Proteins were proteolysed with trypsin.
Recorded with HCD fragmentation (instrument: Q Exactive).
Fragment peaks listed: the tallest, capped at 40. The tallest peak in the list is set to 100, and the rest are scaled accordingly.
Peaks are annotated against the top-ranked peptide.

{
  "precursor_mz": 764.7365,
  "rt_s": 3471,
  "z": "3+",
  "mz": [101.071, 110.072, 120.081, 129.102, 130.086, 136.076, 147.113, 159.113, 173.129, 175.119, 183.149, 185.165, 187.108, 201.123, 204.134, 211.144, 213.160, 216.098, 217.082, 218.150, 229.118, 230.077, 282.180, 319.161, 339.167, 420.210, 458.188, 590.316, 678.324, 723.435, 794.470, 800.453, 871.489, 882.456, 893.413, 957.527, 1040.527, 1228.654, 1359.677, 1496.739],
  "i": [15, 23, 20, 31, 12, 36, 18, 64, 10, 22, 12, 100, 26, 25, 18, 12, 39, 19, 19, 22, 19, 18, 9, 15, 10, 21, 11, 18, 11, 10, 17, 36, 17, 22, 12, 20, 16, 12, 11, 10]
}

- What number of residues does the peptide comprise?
  22 residues.

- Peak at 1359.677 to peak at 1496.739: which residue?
  The two peaks differ by 137.062; this matches histidine (H), residue mass 137.059.

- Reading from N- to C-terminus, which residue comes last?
  Lysine [K].

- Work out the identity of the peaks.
  110.072 -> immonium H | 129.102 -> y1-H2O | 130.086 -> y1-NH3 | 147.113 -> y1 | 159.113 -> int. VS-CO | 183.149 -> int. PL-CO | 185.165 -> a2 | 187.108 -> int. VS | 201.123 -> y2-NH3 | 211.144 -> int. PL | 213.160 -> b2 | 216.098 -> int. TN | 218.150 -> y2 | 229.118 -> int. EV | 282.180 -> int. APL | 420.210 -> y4 | 590.316 -> y6 | 800.453 -> y8 | 871.489 -> y9 | 882.456 -> y17^2 | 1040.527 -> y20^2 | 1228.654 -> y12 | 1359.677 -> y13 | 1496.739 -> y14

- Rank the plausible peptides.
    IVTNTPAVHMEEVAPLAVSDAK (almost certain)

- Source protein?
  U3 small nucleolar ribonucleoprotein protein MPP10 (Dmel\CG13097, Q9VLK1), residues 514 to 535.

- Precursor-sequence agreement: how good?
  Calculated m/z: 764.7350; error: +2.0 ppm.